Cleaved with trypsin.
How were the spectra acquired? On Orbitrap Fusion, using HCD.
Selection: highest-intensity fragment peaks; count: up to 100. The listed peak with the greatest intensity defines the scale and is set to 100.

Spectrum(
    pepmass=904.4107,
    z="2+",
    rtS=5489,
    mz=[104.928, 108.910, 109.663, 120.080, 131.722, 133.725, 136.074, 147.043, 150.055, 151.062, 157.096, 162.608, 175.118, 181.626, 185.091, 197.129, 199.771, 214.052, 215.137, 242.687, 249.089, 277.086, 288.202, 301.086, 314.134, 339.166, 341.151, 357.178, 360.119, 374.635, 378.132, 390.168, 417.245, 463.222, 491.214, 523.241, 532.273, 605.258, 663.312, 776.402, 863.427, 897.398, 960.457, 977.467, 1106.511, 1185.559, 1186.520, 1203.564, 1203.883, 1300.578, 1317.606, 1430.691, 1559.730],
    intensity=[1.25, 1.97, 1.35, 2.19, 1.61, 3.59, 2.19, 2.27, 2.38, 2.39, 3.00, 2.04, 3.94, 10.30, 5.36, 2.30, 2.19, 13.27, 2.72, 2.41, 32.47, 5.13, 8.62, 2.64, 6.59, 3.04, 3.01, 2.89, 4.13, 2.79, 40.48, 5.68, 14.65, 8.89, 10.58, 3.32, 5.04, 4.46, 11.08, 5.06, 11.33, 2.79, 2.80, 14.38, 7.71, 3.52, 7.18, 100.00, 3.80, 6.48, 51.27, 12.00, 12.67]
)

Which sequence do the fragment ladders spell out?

Precursor neutral mass is 1806.807 Da (m/z 904.4107, charge state 2+).

y ladder, starting at 19.018 for water plus a proton, read from the C-terminus:
y1 175.118: +156.100 = R
y2 288.202: +113.084 = L/I
y3 417.245: +129.043 = E
y4 532.273: +115.028 = D
y5 663.312: +131.039 = M
y6 776.402: +113.090 = L/I
y7 863.427: +87.025 = S
y8 977.467: +114.040 = N
y9 1106.511: +129.044 = E
y10 1203.564: +97.053 = P
y11 1317.606: +114.042 = N
y12 1430.691: +113.085 = L/I
y13 1559.730: +129.039 = E
From the last y ion to the intact peptide (MH+): 248.08 = possibly M(+15.99) + T

Here is the b series, read from the N-terminus and starting from a proton (1.007):
b2 249.089: +248.082 = possibly M(+15.99) + T
b3 378.132: +129.043 = E
b4 491.214: +113.082 = L/I
b5 605.258: +114.044 = N

Result: <248.082>ELNPENSLMDELR, incomplete where a mass is shown. L stands for leucine or isoleucine, which have the same mass.

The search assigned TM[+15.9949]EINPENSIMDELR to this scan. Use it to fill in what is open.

Gap 248.082 -> TM[+15.9949] (248.083)
Total: 1806.813 Da calculated, 1806.807 Da from the precursor.

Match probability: 99%
Matched peaks:
175.118  y1
185.091  b2-CH4SO
249.089  b2
277.086  int. M[+15.9949]E
288.202  y2
314.134  b3-CH4SO
339.166  int. EIN-H2O
357.178  int. EIN
360.119  b3-H2O
378.132  b3
390.168  int. M[+15.9949]EI
417.245  y3
463.222  a4
491.214  b4
532.273  y4
605.258  b5
663.312  y5
776.402  y6
863.427  y7
977.467  y8
1106.511  y9
1185.559  y10-H2O
1203.564  y10
1300.578  y11-NH3
1317.606  y11
1430.691  y12
1559.730  y13